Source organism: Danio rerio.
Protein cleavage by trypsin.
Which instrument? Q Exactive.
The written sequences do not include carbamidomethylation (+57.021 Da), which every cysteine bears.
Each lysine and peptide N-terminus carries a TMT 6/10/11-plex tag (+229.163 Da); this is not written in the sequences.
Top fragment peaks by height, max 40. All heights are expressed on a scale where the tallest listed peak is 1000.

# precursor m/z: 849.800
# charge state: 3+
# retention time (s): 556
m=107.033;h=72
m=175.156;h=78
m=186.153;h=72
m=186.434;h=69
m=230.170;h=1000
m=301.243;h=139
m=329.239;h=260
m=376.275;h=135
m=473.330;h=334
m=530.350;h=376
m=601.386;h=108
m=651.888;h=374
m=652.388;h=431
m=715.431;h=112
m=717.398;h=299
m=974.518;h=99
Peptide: VTTADKLDQEGSENAGPK
P(correct): 90%
Explained intensity: 90%
Organism: Danio rerio
Precursor neutral mass: 2546.378 Da
Peak assignments: whole tag (230.170) | a1 (301.243) | b1 (329.239) | y1 (376.275) | y2 (473.330) | y3 (530.350) | y4 (601.386) | b8++ (651.888) | b8++ isotope (652.388) | y5 (715.431) | b5 (717.398)